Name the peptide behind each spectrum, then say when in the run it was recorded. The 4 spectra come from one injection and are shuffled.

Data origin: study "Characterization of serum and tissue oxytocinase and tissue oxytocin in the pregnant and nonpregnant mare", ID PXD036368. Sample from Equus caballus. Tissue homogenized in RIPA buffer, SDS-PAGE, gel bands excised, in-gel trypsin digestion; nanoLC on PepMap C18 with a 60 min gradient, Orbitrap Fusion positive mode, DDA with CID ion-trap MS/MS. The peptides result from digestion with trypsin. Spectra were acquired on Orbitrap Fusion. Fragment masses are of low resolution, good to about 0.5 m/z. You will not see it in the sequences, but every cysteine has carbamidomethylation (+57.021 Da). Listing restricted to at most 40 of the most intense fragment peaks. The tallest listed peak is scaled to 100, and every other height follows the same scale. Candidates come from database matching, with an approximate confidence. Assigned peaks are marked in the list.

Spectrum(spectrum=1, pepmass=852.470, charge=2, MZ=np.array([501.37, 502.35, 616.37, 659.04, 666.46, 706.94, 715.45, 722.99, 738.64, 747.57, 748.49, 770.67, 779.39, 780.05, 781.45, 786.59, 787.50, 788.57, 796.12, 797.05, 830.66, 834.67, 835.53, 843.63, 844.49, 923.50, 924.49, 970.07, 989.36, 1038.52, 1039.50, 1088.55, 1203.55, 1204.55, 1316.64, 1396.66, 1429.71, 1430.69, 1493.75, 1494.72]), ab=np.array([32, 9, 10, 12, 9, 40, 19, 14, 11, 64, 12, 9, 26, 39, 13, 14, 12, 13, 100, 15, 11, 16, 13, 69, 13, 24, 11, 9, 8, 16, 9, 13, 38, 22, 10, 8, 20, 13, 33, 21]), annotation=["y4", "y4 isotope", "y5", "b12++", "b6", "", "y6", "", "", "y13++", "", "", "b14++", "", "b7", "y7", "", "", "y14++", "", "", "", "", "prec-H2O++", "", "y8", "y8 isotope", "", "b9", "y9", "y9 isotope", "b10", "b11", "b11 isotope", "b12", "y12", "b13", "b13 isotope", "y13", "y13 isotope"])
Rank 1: LPPETKDHAVDLIQK
Confidence: almost certain
Recorded at 17.0 min

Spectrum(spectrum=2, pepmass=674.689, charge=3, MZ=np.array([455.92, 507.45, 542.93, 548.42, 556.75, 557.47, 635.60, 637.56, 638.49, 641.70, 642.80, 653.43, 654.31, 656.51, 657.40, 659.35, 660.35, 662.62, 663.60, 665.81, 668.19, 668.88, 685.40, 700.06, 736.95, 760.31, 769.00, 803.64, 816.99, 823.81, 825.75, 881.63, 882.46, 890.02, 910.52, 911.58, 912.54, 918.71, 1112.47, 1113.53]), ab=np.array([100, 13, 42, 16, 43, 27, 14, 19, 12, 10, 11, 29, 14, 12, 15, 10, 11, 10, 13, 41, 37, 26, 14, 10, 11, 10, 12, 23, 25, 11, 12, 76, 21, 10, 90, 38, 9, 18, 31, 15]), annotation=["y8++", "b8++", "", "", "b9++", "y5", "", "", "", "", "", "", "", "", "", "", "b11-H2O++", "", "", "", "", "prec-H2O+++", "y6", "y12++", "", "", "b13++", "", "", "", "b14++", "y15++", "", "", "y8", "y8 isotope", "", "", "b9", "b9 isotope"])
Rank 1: IM[Oxidation]ESFKNM[Oxidation]VPQQALVVR
Confidence: almost certain
Recorded at 25.1 min

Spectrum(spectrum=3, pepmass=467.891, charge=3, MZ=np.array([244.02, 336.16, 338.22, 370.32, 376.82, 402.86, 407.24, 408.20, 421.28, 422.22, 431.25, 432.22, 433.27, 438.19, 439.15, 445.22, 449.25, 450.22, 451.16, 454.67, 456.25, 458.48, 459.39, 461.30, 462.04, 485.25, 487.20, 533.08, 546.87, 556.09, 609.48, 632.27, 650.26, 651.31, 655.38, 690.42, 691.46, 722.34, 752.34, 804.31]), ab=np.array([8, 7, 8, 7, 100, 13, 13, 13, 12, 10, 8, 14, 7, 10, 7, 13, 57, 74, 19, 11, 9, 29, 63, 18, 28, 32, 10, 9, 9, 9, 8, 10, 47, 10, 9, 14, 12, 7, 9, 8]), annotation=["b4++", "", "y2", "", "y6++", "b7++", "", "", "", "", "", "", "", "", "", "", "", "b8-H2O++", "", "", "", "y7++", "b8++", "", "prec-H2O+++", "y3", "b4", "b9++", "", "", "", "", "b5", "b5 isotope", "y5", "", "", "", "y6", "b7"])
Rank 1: HFDSYPGIFYR
Confidence: almost certain
Recorded at 30.1 min

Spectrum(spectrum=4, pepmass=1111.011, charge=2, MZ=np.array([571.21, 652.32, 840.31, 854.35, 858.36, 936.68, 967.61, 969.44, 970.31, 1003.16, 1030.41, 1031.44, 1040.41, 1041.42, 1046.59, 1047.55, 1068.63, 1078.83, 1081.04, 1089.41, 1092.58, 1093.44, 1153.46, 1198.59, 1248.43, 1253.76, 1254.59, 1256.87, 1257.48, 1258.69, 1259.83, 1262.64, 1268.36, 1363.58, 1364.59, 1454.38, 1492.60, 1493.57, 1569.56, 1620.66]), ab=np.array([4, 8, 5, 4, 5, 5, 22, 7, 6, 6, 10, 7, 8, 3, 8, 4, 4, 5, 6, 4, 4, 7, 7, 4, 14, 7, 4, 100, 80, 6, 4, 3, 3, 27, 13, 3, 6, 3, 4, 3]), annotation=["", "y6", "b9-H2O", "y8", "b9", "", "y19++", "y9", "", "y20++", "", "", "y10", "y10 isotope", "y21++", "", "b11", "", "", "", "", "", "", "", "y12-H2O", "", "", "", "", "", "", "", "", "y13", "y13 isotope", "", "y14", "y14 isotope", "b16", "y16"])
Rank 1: ESAPDTGAEPILADSDPAYSSK
Confidence: almost certain
Recorded at 28.8 min